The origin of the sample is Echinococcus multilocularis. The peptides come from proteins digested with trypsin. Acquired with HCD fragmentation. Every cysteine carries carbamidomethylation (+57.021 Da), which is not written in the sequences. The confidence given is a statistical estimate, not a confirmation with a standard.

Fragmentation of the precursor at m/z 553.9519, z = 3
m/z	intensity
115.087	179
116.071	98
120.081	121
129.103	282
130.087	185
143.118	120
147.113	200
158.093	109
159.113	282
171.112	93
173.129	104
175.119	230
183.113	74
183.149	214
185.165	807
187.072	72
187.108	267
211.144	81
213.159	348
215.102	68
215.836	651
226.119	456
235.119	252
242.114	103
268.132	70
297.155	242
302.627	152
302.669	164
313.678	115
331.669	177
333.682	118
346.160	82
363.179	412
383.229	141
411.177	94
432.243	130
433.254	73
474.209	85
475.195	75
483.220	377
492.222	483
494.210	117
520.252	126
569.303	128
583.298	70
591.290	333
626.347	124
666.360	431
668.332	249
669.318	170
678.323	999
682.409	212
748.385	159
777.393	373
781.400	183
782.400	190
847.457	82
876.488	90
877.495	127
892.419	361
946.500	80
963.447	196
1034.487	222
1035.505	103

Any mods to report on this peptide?
Nope.

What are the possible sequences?
- VITSPQAADVSVEGMR | near certain, 99%

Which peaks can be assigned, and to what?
{"y1-NH3": 158.093, "y1": 175.119, "a2": 185.165, "b2": 213.159, "int(PQA)": 297.155, "y3-NH3": 346.160, "y3": 363.179, "b4-H2O": 383.229, "y4-H2O": 474.209, "y4-NH3": 475.195, "int(PQAAD)": 483.220, "y4": 492.222, "y5": 591.290, "b6": 626.347, "y6": 678.323, "y7": 777.393, "y8": 892.419, "y9": 963.447, "y10": 1034.487}
Likely co-fragmented peptide: CLHSIGLPLPHEGVK [z=3] - y1 147.113, b3 411.177, y4 432.243, y5 569.303, b7 781.400, y8 876.488